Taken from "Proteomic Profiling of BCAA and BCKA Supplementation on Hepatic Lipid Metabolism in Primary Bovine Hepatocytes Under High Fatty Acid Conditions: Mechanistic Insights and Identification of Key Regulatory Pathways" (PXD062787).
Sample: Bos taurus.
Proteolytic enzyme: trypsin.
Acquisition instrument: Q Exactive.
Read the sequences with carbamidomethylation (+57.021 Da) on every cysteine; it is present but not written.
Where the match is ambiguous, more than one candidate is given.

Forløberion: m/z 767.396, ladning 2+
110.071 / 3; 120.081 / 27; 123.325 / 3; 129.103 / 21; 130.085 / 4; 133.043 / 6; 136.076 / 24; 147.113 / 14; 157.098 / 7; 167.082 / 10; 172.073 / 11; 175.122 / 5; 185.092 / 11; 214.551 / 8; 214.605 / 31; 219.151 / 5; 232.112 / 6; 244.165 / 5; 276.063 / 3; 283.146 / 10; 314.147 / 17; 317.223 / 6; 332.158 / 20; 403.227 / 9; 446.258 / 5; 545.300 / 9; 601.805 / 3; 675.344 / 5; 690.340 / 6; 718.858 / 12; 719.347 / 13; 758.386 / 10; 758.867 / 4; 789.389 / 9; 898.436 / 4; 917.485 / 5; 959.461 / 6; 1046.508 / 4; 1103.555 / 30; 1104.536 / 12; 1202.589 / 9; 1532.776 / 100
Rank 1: PSFVGEKVDEEGLK - 0.99
PTMs: none
Backbone bonds with an ion: 11 of 13
Organism: Bos taurus
Residues whose order the peaks leave open: G5-E6, G12-L13
Peak annotations:
imm F 120.081
y(1)-H2O 129.103
y(1)-NH3 130.085
y(1) 147.113
a(2) 157.098
b(2)-H2O 167.082
b(2) 185.092
b(3)-H2O 314.147
y(3) 317.223
b(3) 332.158
y(4) 446.258
y(11)++ 601.805
y(12)++ 675.344
y(6) 690.340
y(13)++ 718.858
precursor-H2O++ 758.386
precursor-NH3++ 758.867
y(7) 789.389
y(8) 917.485
b(9) 959.461
y(10) 1103.555